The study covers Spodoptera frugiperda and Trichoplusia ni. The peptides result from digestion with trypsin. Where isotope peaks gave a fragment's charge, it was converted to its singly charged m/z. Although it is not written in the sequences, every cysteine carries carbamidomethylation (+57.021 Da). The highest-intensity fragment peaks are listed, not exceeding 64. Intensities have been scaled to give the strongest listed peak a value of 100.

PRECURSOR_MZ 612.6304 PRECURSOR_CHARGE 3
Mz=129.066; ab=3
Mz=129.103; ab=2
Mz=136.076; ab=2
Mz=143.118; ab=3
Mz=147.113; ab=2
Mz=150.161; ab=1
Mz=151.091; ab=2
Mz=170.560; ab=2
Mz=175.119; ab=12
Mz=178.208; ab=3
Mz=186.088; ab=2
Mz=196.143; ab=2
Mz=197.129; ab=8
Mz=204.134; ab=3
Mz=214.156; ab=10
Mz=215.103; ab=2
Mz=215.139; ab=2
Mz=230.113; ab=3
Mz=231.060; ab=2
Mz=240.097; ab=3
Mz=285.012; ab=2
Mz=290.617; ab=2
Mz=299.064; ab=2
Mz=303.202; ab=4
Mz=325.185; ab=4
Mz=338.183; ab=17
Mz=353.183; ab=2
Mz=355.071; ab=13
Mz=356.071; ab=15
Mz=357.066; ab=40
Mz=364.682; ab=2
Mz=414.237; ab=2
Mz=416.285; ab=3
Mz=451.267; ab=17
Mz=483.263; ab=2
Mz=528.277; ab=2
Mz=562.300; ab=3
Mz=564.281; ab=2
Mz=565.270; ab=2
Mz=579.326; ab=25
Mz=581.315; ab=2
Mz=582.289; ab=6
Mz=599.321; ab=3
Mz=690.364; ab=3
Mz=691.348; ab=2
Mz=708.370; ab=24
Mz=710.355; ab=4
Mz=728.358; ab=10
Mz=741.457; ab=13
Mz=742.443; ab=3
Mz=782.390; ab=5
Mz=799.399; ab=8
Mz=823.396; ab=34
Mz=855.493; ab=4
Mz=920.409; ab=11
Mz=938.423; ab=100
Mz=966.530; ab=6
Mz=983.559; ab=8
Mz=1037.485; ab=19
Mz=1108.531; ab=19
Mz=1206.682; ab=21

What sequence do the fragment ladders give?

Precursor neutral mass is 1834.869 Da (m/z 612.6304, charge state 3+).

Reading the y ions from the C-terminus, with water plus a proton (19.018) as the start:
y1 175.119: +156.101 = R
y2 338.183: +163.064 = Y
y3 451.267: +113.084 = L/I
y4 579.326: +128.059 = Q
y5 708.370: +129.044 = E
y6 823.396: +115.026 = D
y7 938.423: +115.027 = D
y8 1037.485: +99.062 = V
y9 1108.531: +71.046 = A
MH+ exceeds the last y ion by 727.35, corresponding to a gap, not read here

The b series is read from the N-terminus and starts from a proton (1.007):
b2 215.139: +214.132 = a gap that may be L/I + T (this step gives no order)
b4 414.237: +199.098 = a gap that may be A + Q (this step gives no order)
b5 528.277: +114.040 = N
b6 599.321: +71.044 = A
b7 728.358: +129.037 = E
b8 799.399: +71.041 = A

Together the steps give [214.132 Da][199.098 Da]NAEAVDDEQLYR, with each open stretch written as its mass. L stands for leucine or isoleucine, which have the same mass.

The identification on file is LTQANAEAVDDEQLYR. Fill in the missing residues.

214.132 = LT (calculated 214.132)
199.098 = QA (calculated 199.096)
Peptide mass: 1834.870 Da (calculated).

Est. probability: 99%
Peak labels:
mz,ion
136.076,immonium Y
175.119,y1
186.088,int(AN)
197.129,b2-H2O
215.103,int(VD)
215.139,b2
230.113,int(TQ)
231.060,int(DD)
325.185,b3-H2O
338.183,y2
414.237,b4
451.267,y3
528.277,b5
562.300,y4-NH3
579.326,y4
582.289,b6-NH3
599.321,b6
690.364,y5-H2O
691.348,y5-NH3
708.370,y5
710.355,b7-H2O
728.358,b7
799.399,b8
823.396,y6
920.409,y7-H2O
938.423,y7
1037.485,y8
1108.531,y9